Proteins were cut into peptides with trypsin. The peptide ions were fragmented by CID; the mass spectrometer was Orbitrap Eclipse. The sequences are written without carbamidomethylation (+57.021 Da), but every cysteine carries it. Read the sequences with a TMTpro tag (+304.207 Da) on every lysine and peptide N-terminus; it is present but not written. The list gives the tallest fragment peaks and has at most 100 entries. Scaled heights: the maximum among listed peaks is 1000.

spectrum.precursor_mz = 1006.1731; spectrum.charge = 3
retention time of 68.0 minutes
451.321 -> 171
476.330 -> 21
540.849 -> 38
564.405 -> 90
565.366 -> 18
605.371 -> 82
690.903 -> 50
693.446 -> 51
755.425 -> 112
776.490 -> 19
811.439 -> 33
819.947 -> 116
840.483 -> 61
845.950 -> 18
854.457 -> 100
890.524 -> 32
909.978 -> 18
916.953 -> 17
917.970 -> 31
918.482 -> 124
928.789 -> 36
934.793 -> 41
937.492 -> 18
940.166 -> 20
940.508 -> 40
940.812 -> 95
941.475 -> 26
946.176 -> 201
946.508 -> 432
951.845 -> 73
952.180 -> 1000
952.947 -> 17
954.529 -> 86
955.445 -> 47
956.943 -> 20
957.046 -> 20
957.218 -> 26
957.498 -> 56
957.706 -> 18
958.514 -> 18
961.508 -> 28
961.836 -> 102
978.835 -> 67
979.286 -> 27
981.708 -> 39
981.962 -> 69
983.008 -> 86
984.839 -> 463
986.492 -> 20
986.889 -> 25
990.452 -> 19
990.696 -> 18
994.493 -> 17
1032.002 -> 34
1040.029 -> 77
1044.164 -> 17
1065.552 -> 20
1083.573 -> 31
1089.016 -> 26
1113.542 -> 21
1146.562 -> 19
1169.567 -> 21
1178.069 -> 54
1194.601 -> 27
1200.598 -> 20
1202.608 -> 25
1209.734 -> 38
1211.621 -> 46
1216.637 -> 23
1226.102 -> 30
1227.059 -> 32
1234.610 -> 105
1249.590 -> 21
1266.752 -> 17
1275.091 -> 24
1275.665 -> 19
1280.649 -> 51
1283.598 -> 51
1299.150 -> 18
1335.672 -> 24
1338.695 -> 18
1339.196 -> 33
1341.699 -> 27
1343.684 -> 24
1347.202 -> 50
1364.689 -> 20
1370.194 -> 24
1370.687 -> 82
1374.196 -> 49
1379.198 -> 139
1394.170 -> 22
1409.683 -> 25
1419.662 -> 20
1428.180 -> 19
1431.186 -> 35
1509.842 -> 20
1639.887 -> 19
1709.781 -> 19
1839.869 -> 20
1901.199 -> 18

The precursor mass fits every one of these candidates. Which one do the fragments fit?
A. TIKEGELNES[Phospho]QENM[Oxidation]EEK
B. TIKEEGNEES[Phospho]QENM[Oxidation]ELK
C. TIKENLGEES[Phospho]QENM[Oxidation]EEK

Candidate B.

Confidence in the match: 99%
Matched peaks: y1 = 451.321; b3++ = 476.330; b4++ = 540.849; y2 = 564.405; b5++ = 605.371; b7++ = 690.903; y3 = 693.446; b8++ = 755.425; y4-CH4SO = 776.490; b9-NH3++ = 811.439; b9++ = 819.947; y4 = 840.483; b10-H3PO4++ = 854.457; y5-CH4SO = 890.524; b11-H3PO4++ = 918.482; y5-NH3 = 937.492; y5 = 954.529; b12-H3PO4++ = 983.008; p-CH4SO+++ = 984.839; b12++ = 1032.002; b13-H3PO4++ = 1040.029; y6-H2O = 1065.552; y6 = 1083.573; b13++ = 1089.016; b14-H3PO4++ = 1113.542; b15-H3PO4++ = 1178.069; y7-NH3 = 1194.601; y15-H3PO4++ = 1200.598; b5 = 1209.734; y7 = 1211.621; b15++ = 1227.059; b16-H3PO4++ = 1234.610; y15++ = 1249.590; b6 = 1266.752; b16-NH3++ = 1275.091; y8-H3PO4 = 1280.649; b16++ = 1283.598; y9-H3PO4 = 1409.683; b8 = 1509.842